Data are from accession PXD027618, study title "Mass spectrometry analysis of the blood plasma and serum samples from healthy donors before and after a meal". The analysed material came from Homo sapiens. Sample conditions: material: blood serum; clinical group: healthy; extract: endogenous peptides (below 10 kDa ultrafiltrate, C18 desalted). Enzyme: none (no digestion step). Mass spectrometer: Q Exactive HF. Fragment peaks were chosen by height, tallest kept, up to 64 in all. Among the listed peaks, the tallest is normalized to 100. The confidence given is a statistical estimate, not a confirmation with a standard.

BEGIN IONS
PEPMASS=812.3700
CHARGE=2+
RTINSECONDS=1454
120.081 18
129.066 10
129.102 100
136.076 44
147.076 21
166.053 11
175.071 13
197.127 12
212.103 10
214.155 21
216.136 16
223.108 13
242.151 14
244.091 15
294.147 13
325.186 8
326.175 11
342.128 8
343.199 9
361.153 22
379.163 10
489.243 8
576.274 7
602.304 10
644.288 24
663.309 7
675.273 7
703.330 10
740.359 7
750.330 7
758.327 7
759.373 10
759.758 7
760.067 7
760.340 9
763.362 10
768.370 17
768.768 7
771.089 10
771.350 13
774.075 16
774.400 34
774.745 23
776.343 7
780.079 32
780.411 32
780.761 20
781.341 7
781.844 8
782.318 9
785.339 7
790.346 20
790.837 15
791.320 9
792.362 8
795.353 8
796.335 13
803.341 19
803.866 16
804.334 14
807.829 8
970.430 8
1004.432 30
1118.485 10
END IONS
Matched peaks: 136.076 is Imm-Y, 214.155 is a2, 242.151 is b2, 325.186 is b3-H2O, 326.175 is b3-NH3, 342.128 is PDE internal, 343.199 is b3, 361.153 is y3, 379.163 is TYN internal, 489.243 is y4, 576.274 is y5, 602.304 is b5-H2O, 644.288 is PDESSK internal, 663.309 is y6, 792.362 is y7, 803.866 is parent-NH3(2+), 1004.432 is y9, 1118.485 is y10
Sequences that fit:
1. QLTYNPDESSKPNM (prob. 99%)
Formula: C68H106N18O26S; Calculated mass: 1622.7246 Da; Error: +0.5 ppm; Matched intensity: 28%; Backbone bonds with an ion: 9 of 13; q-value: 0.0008; Protein match: Fibrinogen gamma chain (FGG, P02679); Residues: 91-104; Organism: Homo sapiens; Neutral mass: 1622.725 Da